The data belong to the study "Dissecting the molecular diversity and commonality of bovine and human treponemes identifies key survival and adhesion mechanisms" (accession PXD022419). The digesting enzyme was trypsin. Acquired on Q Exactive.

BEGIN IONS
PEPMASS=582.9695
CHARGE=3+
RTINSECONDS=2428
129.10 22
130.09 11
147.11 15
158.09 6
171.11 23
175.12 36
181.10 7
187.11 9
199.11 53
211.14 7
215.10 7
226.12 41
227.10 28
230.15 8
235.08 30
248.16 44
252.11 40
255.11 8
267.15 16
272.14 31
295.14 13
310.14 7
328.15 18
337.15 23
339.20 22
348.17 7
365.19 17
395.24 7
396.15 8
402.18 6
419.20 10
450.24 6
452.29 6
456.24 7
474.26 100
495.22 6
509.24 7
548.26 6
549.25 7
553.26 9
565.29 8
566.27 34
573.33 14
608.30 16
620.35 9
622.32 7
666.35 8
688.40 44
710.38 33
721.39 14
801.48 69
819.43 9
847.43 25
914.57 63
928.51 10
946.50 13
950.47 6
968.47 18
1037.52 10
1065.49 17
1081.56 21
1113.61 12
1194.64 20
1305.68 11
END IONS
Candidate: TPEPQIIEEHVPETK
Match confidence: near certain
Could also be: none close
Mods: none
Calculated mass: 1745.8836 Da
Cleavages seen: 10 of 14
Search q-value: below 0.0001
Protein: Uncharacterized protein (FUT82_05430, A0A0B7GX56)
What each peak is:
| m/z | ion |
|---|---|
| 474.26 | y4 |
| 199.11 | b2 |
| 248.16 | y2 |
| 710.38 | y6 |
| 171.11 | a2 |
| 339.20 | internal-PQI |
| 129.10 | y1-H2O |
| 1081.56 | y9 |
| 1194.64 | y10 |
| 328.15 | b3 |
| 968.47 | y8 |
| 147.11 | y1 |
| 573.33 | y5 |
| 130.09 | y1-NH3 |
| 1305.68 | y11-NH3 |
| 1037.52 | b9 |
| 553.26 | b5 |
| 396.15 | internal-EEH |
| 666.35 | b6 |
| 230.15 | y2-H2O |
| 456.24 | y4-H2O |
| 310.14 | b3-H2O |
| 181.10 | b2-H2O |
| 509.24 | internal-IEEH |
| 495.22 | internal-EEHV |
| 950.47 | y8-H2O |
| 452.29 | internal-PQII |
Further peaks fit a co-eluting peptide: NHLIGIITER, charge 2, m/z 583.34; its peaks: y1 175.12, b2 252.11, b3 365.19, y6 688.40, y7 801.48, y8 914.57